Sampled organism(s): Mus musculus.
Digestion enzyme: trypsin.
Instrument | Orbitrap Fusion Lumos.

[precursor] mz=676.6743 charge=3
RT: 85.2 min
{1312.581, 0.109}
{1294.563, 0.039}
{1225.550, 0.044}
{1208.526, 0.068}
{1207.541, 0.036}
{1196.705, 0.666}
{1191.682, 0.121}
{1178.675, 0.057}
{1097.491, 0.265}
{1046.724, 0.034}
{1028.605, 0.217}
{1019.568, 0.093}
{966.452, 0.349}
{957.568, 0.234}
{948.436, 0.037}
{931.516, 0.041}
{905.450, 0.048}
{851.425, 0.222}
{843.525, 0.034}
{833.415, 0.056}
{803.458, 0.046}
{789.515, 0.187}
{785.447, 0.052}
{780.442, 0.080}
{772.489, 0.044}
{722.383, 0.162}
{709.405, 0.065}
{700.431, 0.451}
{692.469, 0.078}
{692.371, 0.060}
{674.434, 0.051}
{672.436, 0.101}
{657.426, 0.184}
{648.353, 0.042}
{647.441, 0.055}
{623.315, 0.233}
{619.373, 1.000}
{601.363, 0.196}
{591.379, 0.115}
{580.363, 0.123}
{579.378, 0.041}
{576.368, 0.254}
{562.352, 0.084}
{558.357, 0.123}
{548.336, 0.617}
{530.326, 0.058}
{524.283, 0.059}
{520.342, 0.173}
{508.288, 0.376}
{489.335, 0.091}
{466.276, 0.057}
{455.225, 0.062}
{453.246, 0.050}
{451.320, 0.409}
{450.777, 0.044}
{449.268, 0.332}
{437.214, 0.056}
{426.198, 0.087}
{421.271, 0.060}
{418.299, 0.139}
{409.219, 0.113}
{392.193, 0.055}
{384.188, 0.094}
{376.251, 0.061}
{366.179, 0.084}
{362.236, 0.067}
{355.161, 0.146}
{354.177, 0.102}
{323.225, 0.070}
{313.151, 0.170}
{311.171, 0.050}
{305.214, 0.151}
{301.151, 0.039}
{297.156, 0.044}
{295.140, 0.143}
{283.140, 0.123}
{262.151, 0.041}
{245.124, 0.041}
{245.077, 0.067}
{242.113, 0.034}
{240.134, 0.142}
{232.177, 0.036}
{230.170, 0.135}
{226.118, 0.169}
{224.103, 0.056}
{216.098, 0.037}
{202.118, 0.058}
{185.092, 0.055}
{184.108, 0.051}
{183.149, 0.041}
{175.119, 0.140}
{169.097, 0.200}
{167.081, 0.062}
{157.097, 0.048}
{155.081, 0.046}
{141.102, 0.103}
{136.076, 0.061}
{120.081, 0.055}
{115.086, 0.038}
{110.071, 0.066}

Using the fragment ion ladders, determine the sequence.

The neutral mass calculated from the precursor m/z 676.6743 and charge 3+ is 2027.001 Da.

y ladder, read from the C-terminal end, beginning with water plus a proton (19.018):
y1 175.119: +156.101 = R
y2 262.151: +87.032 = S
y3 409.219: +147.068 = F
y4 508.288: +99.069 = V
y5 623.315: +115.027 = D
y6 722.383: +99.068 = V
y7 851.425: +129.042 = E
y8 966.452: +115.027 = D
y9 1097.491: +131.039 = M
y10 1225.550: +128.059 = Q
y11 1312.581: +87.031 = S
Interval from the last y ion to the full peptide (MH+): 715.43 = residues not identified by this step

Take a proton (1.007) as the start and read the b series from the N-terminus:
b1 362.236: +361.229 = G with the terminal +304.21
b2 449.268: +87.032 = S
b3 548.336: +99.068 = V
b4 619.373: +71.037 = A
b6 803.458: +184.085 = possibly P + S
b7 931.516: +128.058 = Q

The complement of y 1312.581 lies 97.06 from b 619.373: P

Assigned peptide (+304.21)-GSVAPSQMDEVDVFSR, theoretical mass 2026.995 Da.

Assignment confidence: 0.99
Ion assignments:
175.12  y(1) +R
262.15  y(2) +S
409.22  y(3) +F
508.29  y(4) +V
623.32  y(5) +D
722.38  y(6) +V
851.43  y(7) +E
966.45  y(8) +D
1097.49  y(9) +M
1225.55  y(10) +Q
1312.58  y(11) +S
362.24  b(1) +(+304.21)-G
449.27  b(2) +S
548.34  b(3) +V
619.37  b(4) +A
803.46  b(6) +PS
931.52  b(7) +Q
245.12  y(2)-NH3
392.19  y(3)-NH3
833.42  y(7)-H2O
948.44  y(8)-H2O
1207.54  y(10)-H2O
1208.53  y(10)-NH3
1294.56  y(11)-H2O
530.33  b(3)-H2O
601.36  b(4)-H2O
785.45  b(6)-H2O
421.27  a(2)
520.34  a(3)
591.38  a(4)
141.10  internal AP-CO
157.10  internal PS-CO
167.08  internal PS-H2O
169.10  internal AP
185.09  internal PS
216.10  internal SQ
245.08  internal DE
295.14  internal PSQ-H2O
313.15  internal PSQ
384.19  internal APSQ
120.08  Imm-F
305.21  cleaved tag